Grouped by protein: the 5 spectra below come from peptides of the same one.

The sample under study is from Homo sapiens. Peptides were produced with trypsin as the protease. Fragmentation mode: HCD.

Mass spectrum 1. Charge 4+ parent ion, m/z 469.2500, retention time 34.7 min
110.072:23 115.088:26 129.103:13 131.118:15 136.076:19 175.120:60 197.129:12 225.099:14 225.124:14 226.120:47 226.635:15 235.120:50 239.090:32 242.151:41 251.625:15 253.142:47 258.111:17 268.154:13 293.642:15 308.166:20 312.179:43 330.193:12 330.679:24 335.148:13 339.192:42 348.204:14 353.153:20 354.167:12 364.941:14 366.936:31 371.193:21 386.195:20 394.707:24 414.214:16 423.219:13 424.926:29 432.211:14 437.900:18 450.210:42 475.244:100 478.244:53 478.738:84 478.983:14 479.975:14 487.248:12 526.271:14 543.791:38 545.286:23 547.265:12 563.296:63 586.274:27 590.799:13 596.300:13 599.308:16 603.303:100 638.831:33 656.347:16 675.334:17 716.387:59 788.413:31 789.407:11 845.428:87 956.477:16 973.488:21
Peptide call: LPHSQPQLQELQYHR (99%)
Annotation:
ion	m/z
imm(H)	110.072
imm(Y)	136.076
y1	175.120
internal-HS	225.099
internal-QP	226.120
internal-PH	235.120
internal-QL	242.151
internal-QE	258.111
y4-NH3++	293.642
y2	312.179
b3-H2O	330.193
b6++	330.679
b3	348.204
internal-LQE	371.193
b7-NH3++	386.195
b7++	394.707
y6-H2O++	414.214
y6++	423.219
y10+++	437.900
internal-PHSQ	450.210
y3	475.244
y7-H2O++	478.244
y7-NH3++	478.738
y7++	487.248
y8++	543.791
b5-H2O	545.286
internal-PHSQP	547.265
b5	563.296
y4-NH3	586.274
y9-NH3++	599.308
y4	603.303
y10++	656.347
y5	716.387
b7	788.413
y6	845.428
y7	973.488

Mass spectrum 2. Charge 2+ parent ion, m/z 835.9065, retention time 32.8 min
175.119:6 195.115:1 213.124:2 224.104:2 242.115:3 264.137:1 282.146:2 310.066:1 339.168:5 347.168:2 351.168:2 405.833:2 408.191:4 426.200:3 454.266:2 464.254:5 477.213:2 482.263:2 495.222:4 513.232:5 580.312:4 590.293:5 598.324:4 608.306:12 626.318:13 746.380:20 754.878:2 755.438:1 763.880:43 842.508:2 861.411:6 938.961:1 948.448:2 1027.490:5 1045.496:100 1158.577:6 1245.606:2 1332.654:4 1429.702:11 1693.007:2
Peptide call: SGPPSSIPSN[Deamidated]SQALGDR (98%)
Annotation:
ion	m/z
y1	175.119
internal-PP	195.115
b3-H2O	224.104
b3	242.115
internal-PPS-H2O	264.137
internal-PPS	282.146
b4	339.168
y3	347.168
b5-H2O	408.191
b5	426.200
internal-PPSSI	482.263
b6-H2O	495.222
b6	513.232
a7	598.324
b7-H2O	608.306
b7	626.318
y7	746.380
y15-H2O++	754.878
y15++	763.880
y8	861.411
y9	948.448
y10-H2O	1027.490
y10	1045.496
y11	1158.577
y12	1245.606
y13	1332.654
y14	1429.702

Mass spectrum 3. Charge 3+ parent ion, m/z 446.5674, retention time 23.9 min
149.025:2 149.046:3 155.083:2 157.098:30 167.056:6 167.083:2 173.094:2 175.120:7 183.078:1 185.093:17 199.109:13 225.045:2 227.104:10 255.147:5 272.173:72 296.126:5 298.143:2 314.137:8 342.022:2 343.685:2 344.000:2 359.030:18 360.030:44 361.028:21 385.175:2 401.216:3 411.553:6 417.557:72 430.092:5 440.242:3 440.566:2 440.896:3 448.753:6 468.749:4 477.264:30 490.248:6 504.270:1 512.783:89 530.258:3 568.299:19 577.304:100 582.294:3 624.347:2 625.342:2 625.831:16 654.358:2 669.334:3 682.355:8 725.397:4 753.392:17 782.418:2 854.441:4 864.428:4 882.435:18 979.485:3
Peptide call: SPEAGPIREEPR (99%)
Annotation:
ion	m/z
internal-GP	155.083
a2	157.098
b2-H2O	167.083
y1	175.120
b2	185.093
internal-PE-CO	199.109
internal-PE	227.104
y2-NH3	255.147
y2	272.173
b3-H2O	296.126
internal-PEA	298.143
b3	314.137
y5++	343.685
b4	385.175
y3	401.216
y11+++	417.557
y7-NH3++	440.242
parent-H2O+++	440.566
parent-NH3+++	440.896
y7++	448.753
y8-NH3++	468.749
y8++	477.264
y9-NH3++	504.270
y9++	512.783
y4	530.258
y10-H2O++	568.299
y10++	577.304
b11++	582.294
y11++	625.831
y5-NH3	669.334
y6-NH3	782.418

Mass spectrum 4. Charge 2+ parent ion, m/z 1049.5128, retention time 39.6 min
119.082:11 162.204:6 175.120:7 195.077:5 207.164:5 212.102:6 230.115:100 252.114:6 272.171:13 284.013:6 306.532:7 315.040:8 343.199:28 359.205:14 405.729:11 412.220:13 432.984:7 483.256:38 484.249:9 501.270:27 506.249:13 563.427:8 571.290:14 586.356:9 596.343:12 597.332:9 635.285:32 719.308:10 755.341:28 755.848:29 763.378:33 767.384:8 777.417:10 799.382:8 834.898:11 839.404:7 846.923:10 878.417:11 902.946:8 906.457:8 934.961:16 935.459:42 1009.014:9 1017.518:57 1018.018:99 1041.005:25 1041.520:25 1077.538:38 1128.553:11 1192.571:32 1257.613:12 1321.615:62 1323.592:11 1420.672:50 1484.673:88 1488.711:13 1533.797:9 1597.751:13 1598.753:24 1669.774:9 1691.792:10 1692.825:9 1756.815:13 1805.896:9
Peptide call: TQLSALYEDSNIKEM[Oxidation]SPR (99%)
Annotation:
ion	m/z
y1	175.120
b2-H2O	212.102
b2	230.115
y2	272.171
b3	343.199
y3	359.205
b4-H2O	412.220
b5-H2O	483.256
b5-NH3	484.249
b5	501.270
y4	506.249
b6-H2O	596.343
b6-NH3	597.332
y5	635.285
y6	763.378
y13-CH4SO++	767.384
b7	777.417
y13++	799.382
y14++	834.898
y15++	878.417
b8	906.457
y16++	934.961
parent-CH4SO++	1017.518
parent-CH4SO++ M+1	1018.018
parent-NH3++	1041.005
y9	1077.538
y10	1192.571
y11-CH4SO	1257.613
y11	1321.615
y12-CH4SO	1420.672
y12	1484.673
y13	1597.751
y13 M+1	1598.753

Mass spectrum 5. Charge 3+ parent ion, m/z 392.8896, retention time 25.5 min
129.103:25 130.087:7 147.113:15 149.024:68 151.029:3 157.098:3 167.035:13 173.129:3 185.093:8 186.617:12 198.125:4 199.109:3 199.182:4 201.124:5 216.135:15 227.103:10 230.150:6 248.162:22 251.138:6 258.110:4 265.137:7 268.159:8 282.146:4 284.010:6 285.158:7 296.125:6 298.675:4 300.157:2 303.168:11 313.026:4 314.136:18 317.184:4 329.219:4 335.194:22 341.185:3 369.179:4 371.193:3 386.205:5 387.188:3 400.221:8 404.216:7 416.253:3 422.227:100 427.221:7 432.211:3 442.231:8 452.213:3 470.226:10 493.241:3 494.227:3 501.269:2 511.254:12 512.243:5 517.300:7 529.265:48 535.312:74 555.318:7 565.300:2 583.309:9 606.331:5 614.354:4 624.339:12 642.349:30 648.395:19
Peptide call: SKSPEILSSTK (99%)
Annotation:
ion	m/z
y1-H2O	129.103
y1-NH3	130.087
y1	147.113
internal-SP-CO	157.098
internal-LS-CO	173.129
internal-SP	185.093
b2-H2O	198.125
b2-NH3	199.109
internal-LS	201.124
b2	216.135
internal-PE	227.103
y2-H2O	230.150
y2	248.162
b5++	265.137
y5++	268.159
b3-H2O	285.158
internal-SPE-H2O	296.125
b3	303.168
internal-SPE	314.136
y3-H2O	317.184
y3	335.194
b4	400.221
y4-H2O	404.216
y4	422.227
internal-SPEI	427.221
internal-KSPE	442.231
a5	501.269
b5-H2O	511.254
b5-NH3	512.243
y5-H2O	517.300
b5	529.265
y5	535.312
a6	614.354
b6-H2O	624.339
b6	642.349
y6	648.395

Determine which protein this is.
IQ domain-containing protein C (IQCC, Q4KMZ1).

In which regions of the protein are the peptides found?
LPHSQPQLQELQYHR (153-167), SPEAGPIREEPR (196-207), SGPPSSIPSNSQALGDR (281-297), TQLSALYEDSNIKEMSPR (340-357), SKSPEILSSTK (436-446).

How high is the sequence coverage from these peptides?
16%, that is 73 of 466 residues.